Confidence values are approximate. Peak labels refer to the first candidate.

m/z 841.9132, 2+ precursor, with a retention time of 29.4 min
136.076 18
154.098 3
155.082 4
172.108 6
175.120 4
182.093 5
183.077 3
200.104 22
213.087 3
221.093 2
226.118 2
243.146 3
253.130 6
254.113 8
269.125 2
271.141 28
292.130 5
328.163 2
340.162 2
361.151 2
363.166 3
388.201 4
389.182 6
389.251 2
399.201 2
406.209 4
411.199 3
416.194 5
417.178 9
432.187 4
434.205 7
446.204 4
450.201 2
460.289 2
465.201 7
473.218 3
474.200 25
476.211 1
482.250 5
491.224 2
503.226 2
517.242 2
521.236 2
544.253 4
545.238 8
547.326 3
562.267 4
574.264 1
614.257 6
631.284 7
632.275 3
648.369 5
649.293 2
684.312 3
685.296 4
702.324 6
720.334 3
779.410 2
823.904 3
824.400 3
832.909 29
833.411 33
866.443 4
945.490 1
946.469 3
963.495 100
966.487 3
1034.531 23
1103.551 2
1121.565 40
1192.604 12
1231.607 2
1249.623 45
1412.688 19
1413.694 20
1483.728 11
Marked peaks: 175.120 y1, 389.251 y3, 460.289 y4, 547.326 y5, 648.369 y6, 779.410 y7, 866.443 y8, 963.495 y9, 482.250 y9++, 1034.531 y10, 1121.565 y11, 1192.604 y12, 1249.623 y13, 1412.688 y14, 1483.728 y15, 200.104 b2, 271.141 b3, 434.205 b4, 491.224 b5, 562.267 b6, 649.293 b7, 720.334 b8, 945.490 y9-H2O, 946.469 y9-NH3, 1103.551 y11-H2O, 1231.607 y13-H2O, 182.093 b2-H2O, 183.077 b2-NH3, 253.130 b3-H2O, 254.113 b3-NH3, 416.194 b4-H2O, 417.178 b4-NH3, 473.218 b5-H2O, 474.200 b5-NH3, 544.253 b6-H2O, 545.238 b6-NH3, 631.284 b7-H2O, 632.275 b7-NH3, 702.324 b8-H2O, 172.108 a2, 243.146 a3, 406.209 a4, 832.909 precursor-H2O++, 221.093 int. YG, 292.130 int. AYG, 363.166 int. AAYG, 136.076 imm. Y, 833.411 precursor-H2O++ isotope, 1413.694 y14 isotope
Rank 1: QAAYGASAPSMTSATLR, high
Modified residues: none; Calculated mass: 1681.8094 Da; Precursor error: +1.5 ppm; Protein: Aldo-keto reductase family 7 member A3 (AKR7A3, O95154); Stretches of unproven order: Q1-A2, T15-L16

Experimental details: Material from Homo sapiens was analysed. Fragmentation method: HCD.